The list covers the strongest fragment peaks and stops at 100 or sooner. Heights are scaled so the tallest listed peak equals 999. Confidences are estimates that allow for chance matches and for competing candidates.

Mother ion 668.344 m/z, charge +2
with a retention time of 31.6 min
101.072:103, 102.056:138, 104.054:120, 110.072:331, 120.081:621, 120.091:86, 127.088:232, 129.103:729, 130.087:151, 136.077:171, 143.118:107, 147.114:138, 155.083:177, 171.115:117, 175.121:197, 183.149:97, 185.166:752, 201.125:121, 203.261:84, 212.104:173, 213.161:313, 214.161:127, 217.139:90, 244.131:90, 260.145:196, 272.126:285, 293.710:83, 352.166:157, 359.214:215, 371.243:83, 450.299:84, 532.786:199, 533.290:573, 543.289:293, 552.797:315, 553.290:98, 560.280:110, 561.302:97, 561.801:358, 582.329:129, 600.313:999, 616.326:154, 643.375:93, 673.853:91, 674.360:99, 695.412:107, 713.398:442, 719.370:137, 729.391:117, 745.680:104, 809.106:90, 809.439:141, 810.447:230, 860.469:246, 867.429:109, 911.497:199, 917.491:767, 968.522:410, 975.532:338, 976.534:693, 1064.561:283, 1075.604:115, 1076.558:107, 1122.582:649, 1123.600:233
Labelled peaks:
147.114: y1 +K
543.289: y6
600.313: y7 +G
713.398: y8 +L
860.469: y9 +F
917.491: y10 +G
1064.561: y11 +F
532.786: y11^2+
272.126: b3 +GDV
129.103: y1-18
130.087: y1-17
244.131: a3
352.166: internal FGF
120.081: F immonium
Peptide: GDVFGFLGPNGAGK
Confidence: 0.99
Modified residues: none; Elemental formula: C61H90N16O18; Calculated mass: 1334.6619 Da; Share of listed intensity explained: 35%; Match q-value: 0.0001; Protein match: ABC transporter (DEACI_0901, A0A8S0W6Y9); Protein's organism: Acididesulfobacillus acetoxydans; Residues the ladder does not order: G1-V3, P9-G13

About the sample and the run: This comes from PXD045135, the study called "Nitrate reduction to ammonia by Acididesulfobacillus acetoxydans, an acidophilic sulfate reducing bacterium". Sample organism: Acididesulfobacillus acetoxydans. Conditions of this sample: strain: DSM 29876; material: cells; medium: anoxic basal medium with glycerol and yeast extract; time: mid-exponential phase; treatment: nitrate as electron acceptor (20 mM nitrate). The peptides result from digestion with trypsin. The instrument was Orbitrap Exploris 480, and the fragmentation method was HCD.